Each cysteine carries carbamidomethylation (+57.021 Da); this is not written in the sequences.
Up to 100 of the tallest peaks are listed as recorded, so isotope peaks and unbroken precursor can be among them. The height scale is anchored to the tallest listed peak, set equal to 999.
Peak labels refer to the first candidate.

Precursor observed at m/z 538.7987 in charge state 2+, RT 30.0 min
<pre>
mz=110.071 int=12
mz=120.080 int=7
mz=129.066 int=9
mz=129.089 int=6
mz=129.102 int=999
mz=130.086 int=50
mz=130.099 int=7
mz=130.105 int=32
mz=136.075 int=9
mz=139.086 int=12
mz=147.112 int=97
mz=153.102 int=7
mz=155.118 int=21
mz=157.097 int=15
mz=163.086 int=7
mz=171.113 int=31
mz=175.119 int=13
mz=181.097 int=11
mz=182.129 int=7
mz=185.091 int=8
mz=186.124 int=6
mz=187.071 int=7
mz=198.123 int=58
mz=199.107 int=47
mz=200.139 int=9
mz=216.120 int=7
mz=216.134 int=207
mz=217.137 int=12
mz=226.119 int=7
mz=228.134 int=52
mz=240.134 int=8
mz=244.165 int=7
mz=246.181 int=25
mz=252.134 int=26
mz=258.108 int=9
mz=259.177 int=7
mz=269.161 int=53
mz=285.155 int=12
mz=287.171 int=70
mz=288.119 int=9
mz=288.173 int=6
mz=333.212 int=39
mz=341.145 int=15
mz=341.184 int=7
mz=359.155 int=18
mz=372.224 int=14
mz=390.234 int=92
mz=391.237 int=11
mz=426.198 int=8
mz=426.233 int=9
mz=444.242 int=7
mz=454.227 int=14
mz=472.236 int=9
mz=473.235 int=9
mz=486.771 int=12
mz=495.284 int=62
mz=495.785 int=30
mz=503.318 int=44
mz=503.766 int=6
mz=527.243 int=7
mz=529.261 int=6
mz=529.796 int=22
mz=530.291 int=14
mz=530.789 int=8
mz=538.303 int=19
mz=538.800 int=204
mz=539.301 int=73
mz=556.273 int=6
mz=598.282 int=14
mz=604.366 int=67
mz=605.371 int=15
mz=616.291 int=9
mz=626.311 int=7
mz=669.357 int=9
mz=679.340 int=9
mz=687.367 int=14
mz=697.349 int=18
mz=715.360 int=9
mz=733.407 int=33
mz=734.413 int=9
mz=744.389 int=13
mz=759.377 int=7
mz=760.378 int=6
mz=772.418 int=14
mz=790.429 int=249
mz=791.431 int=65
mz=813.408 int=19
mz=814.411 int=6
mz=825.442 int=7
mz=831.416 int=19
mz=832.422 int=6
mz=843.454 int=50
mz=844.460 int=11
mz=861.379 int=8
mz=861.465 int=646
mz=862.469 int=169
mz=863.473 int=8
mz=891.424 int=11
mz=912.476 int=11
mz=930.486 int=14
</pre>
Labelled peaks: 147.112 is y(1) +K, 246.181 is y(2) +V, 333.212 is y(3) +S, 390.234 is y(4) +G, 503.318 is y(5) +I, 604.366 is y(6) +T, 733.407 is y(7) +E, 790.429 is y(8) +G, 861.465 is y(9) +A, 495.284 is y(10)²⁺ +K, 216.134 is b(2) +SK, 287.171 is b(3) +A, 473.235 is b(5) +GE, 687.367 is b(7) +TI, 744.389 is b(8) +G, 831.416 is b(9) +S, 930.486 is b(10) +V, 129.102 is y(1)-H2O, 130.086 is y(1)-NH3, 372.224 is y(4)-H2O, 772.418 is y(8)-H2O, 843.454 is y(9)-H2O, 486.771 is y(10)-NH3²⁺, 198.123 is b(2)-H2O, 199.107 is b(2)-NH3, 269.161 is b(3)-H2O, 556.273 is b(6)-H2O, 669.357 is b(7)-H2O, 813.408 is b(9)-H2O, 912.476 is b(10)-H2O, 259.177 is a(3), 529.796 is parent-H2O²⁺, 538.800 is parent²⁺, 129.066 is int(AG), 171.113 is int(IG), 187.071 is int(GE), 200.139 is int(KA), 258.108 is int(AGE), 288.119 is int(GET), 359.155 is int(AGET), 130.105 is y(1)-H2O+i, 217.137 is b(2)+i, 288.173 is b(3)+i, 391.237 is y(4)+i, 495.785 is y(10)²⁺+i, 539.301 is parent²⁺+i, 605.371 is y(6)+i, 734.413 is y(7)+i, 791.431 is y(8)+i, 814.411 is b(9)-H2O+i, 832.422 is b(9)+i, 844.460 is y(9)-H2O+i, 862.469 is y(9)+i, 863.473 is y(9)+2i
Call: SKAGETIGSVK
P(correct): 0.99
Modifications: none
Theoretical neutral mass: 1075.5873 Da
Precursor mass error: -4.2 ppm
Intensity explained: 88%
Measured neutral mass: 1075.583 Da
Order not shown by the fragments: none

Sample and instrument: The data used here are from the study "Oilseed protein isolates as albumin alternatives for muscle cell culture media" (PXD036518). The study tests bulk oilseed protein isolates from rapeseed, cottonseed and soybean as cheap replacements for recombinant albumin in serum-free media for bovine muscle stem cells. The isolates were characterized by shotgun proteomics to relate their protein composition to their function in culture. Experimental condition: organism: Brassica napus; material: rapeseed protein isolate; extract: alkaline extraction, acid precipitation, soluble at pH 7.2, ultrafiltration 3 kDa. The proteins were cleaved with trypsin. Fragmentation was carried out by HCD, with Orbitrap Exploris 480 as the instrument.